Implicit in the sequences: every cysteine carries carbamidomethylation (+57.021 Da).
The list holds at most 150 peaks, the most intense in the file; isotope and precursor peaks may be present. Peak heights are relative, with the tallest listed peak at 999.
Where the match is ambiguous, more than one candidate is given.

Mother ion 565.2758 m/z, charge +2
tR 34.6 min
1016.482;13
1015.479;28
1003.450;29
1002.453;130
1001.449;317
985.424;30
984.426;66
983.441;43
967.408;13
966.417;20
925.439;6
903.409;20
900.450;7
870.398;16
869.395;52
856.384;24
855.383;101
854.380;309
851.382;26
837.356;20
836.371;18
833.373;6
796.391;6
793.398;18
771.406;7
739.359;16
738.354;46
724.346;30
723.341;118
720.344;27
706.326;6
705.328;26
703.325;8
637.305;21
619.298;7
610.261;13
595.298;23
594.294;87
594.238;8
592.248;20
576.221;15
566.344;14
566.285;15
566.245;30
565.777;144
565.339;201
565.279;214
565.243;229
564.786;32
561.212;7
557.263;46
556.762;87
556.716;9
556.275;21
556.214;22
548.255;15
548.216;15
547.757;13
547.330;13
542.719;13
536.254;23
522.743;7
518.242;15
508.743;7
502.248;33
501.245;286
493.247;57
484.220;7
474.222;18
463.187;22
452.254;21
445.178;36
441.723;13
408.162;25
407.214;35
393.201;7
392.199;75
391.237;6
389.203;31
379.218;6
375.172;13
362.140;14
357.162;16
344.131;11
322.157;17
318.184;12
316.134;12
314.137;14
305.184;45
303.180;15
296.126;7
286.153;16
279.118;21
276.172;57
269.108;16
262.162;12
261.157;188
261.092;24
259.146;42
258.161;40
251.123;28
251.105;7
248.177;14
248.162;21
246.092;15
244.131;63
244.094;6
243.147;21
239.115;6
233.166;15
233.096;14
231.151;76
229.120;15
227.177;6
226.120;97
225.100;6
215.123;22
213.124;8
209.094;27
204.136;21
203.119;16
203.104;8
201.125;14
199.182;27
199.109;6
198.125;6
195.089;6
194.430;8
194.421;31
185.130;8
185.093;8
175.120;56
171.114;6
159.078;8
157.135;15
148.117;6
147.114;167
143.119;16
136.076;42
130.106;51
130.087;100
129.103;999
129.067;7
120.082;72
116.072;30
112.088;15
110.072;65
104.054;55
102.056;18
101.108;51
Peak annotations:
- a1, 101.108
- imm. E, 102.056
- imm. M, 104.054
- imm. F, 120.082
- y1-H2O, 129.103
- y1-NH3, 130.087
- y1-H2O M+1, 130.106
- y1, 147.114
- y1 M+1, 148.117
- int. TT-H2O, 185.093
- int. TT, 203.104
- int. TM, 233.096
- y2-H2O, 243.147
- y2-NH3, 244.131
- int. MN, 246.092
- a2, 248.177
- int. FM-CO, 251.123
- b2-H2O, 258.161
- b2-NH3, 259.146
- int. ME, 261.092
- y2, 261.157
- y2 M+1, 262.162
- b2, 276.172
- int. FM, 279.118
- int. MET-H2O, 344.131
- int. MET, 362.140
- y3-NH3, 375.172
- a3, 379.218
- b3-H2O, 389.203
- y3, 392.199
- y3 M+1, 393.201
- b3, 407.214
- int. FME, 408.162
- int. METT, 463.187
- y4, 493.247
- b4-H2O, 518.242
- b4, 536.254
- p-H2O^2, 556.275
- p-NH3^2, 556.762
- p-NH3^2 M+1, 557.263
- p^2, 565.279
- p^2 M+1, 565.777
- y5, 594.294
- y5 M+1, 595.298
- b5-H2O, 619.298
- b5, 637.305
- y6-H2O, 705.328
- y6-H2O M+1, 706.326
- b6-H2O, 720.344
- y6, 723.341
- y6 M+1, 724.346
- b6, 738.354
- b6 M+1, 739.359
- y7-H2O, 836.371
- y7-NH3, 837.356
- b7-H2O, 851.382
- y7, 854.380
- y7 M+1, 855.383
- y7 M+2, 856.384
- b7, 869.395
- b7 M+1, 870.398
- b8-NH3, 966.417
- b8, 983.441
- y8-NH3, 984.426
- y8-NH3 M+1, 985.424
- y8, 1001.449
- y8 M+1, 1002.453
- y8 M+2, 1003.450
First choice: KFMETTMNK
Conf.: almost certain
Precursor error: +5.6 ppm
Bonds covered: 8 of 8
Taxon: Homo sapiens
Neutral mass: 1128.537 Da
Residues whose order the peaks leave open: none

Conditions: Source organism: Homo sapiens. Experimental condition: material: saliva; clinical group: healthy; fraction: 1. The protease here was trypsin. Fragmentation mode: HCD.